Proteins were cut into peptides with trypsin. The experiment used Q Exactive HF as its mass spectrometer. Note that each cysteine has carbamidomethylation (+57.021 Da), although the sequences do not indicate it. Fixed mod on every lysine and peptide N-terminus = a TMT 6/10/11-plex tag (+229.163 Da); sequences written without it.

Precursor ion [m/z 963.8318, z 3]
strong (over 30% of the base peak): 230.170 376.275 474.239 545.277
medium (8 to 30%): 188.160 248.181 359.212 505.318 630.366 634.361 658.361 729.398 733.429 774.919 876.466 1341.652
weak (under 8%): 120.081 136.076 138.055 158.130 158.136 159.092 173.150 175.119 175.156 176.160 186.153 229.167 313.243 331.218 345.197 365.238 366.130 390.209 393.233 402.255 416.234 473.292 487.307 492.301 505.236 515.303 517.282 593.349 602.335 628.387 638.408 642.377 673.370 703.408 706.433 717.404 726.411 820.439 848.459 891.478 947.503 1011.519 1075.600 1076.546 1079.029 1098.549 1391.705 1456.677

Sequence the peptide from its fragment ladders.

The precursor m/z of 963.8318 at charge 3+ translates to a neutral mass of 2888.474 Da.

y-ion series, C-terminus onward, starting at 19.018 (water plus a proton):
y1 376.275: +357.257 = K(+229.16)
y2 505.318: +129.043 = E
y3 634.361: +129.043 = E
y4 733.429: +99.068 = V
y5 848.459: +115.030 = D
y6 1011.519: +163.060 = Y
y7 1098.549: +87.030 = S
y9 1341.652: +243.103 = tentatively D + Q, or E + N, or G + W, order unknown
y10 1456.677: +115.025 = perhaps D
From: last y ion; to: whole peptide (MH+); difference: 1432.80 = a stretch that the mass alone does not identify

b series | from N-terminus | start H+ (1.007):
b1 359.212: +358.205 = E with the terminal +229.16
b2 474.239: +115.027 = D
b3 545.277: +71.038 = A
b4 658.361: +113.084 = L/I
b5 729.398: +71.037 = A
b6 876.466: +147.068 = F
b7 947.503: +71.037 = A
b8 1076.546: +129.043 = E

Between the cleavages of b 1076.546 and y 1456.677, by the precursor mass: 357.27 = K(+229.16)

What the steps support is EDALAFAEK[gap 115.025][gap 243.103]SYDVEEK; they leave the rest open. L stands for leucine or isoleucine, which have the same mass.

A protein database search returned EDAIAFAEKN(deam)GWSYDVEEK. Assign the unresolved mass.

- N(deam): calculated 115.027, observed 115.025
- GW: calculated 243.101, observed 243.103
The peptide's calculated mass is 2888.469 Da.

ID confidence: secure, 99%
Fragment assignments: {"120.081": "immonium F", "136.076": "immonium Y", "159.092": "immonium W", "230.170": "cleaved tag", "331.218": "a1", "359.212": "b1", "366.130": "internal-SYD", "376.275": "y1", "473.292": "internal-KN(deam)", "474.239": "b2", "487.307": "y2-H2O", "505.318": "y2", "517.282": "a3", "545.277": "b3", "602.335": "internal-EKN(deam)", "630.366": "a4", "634.361": "y3", "658.361": "b4", "673.370": "internal-AEKN(deam)", "717.404": "b9++", "729.398": "b5", "733.429": "y4", "774.919": "b10++", "848.459": "y5", "876.466": "b6", "947.503": "b7", "1011.519": "y6", "1076.546": "b8", "1079.029": "b15++", "1098.549": "y7", "1341.652": "y9", "1456.677": "y10"}